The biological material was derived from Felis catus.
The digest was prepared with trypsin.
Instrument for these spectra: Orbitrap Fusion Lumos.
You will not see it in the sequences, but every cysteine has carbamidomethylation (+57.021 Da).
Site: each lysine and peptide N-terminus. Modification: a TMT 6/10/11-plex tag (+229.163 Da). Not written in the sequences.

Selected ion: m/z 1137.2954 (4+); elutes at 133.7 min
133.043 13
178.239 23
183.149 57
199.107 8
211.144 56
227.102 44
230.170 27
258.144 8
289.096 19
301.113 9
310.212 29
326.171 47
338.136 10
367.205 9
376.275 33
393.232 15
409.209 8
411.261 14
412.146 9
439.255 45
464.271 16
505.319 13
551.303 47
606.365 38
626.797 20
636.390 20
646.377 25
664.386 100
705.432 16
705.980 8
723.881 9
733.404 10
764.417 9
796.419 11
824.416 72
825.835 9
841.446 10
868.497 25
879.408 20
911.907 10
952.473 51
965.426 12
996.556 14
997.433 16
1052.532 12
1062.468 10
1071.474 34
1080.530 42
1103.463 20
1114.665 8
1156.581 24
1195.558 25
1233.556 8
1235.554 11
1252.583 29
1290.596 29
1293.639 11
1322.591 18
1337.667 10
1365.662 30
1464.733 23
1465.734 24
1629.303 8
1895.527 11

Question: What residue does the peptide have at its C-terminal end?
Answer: Lysine (K).

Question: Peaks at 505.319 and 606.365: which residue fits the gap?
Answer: The gap is 101.046, which matches threonine (T), residue mass 101.048.

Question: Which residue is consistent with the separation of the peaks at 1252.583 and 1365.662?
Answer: The gap comes to 113.079. The residue that fits is leucine or isoleucine (L/I), residue mass 113.084.

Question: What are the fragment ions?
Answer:
133.043  imm(C(cam))
183.149  int PI-CO
199.107  int EP-CO
211.144  int PI
227.102  int EP
230.170  tag ion
289.096  int CQ
301.113  int QN[+0.9840]G
310.212  int LVP
326.171  int VEP
376.275  y1
393.232  b1
439.255  int PIVE
464.271  b2
505.319  y2
551.303  b3
606.365  y3
636.390  a4
646.377  b4-H2O
664.386  b4
705.432  y4
796.419  a5
824.416  b5
868.497  y5
952.473  b6
965.426  y14-CH4SO^2
996.556  y6
997.433  y14^2
1052.532  a7
1071.474  y16-CH4SO^2
1080.530  b7
1103.463  y16^2
1156.581  y7
1195.558  b8
1235.554  b9-NH3
1252.583  b9
1290.596  y20-CH4SO^2
1293.639  y8
1322.591  y20^2
1337.667  a10
1365.662  b10
1464.733  b11
1465.734  b11 13C

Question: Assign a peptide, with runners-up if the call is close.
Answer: YASICQQN[+0.9840]GLVPIVEPEVLPDGDHDM[+15.9949]EHCQYVTEK
ID confidence: confident, 98%

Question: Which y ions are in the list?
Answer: y1, y2, y3, y4, y5, y6, y7, y8, y14, y16 and y20.

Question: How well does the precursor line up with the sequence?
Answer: Theory gives m/z 1137.2959; the error is then -0.4 ppm.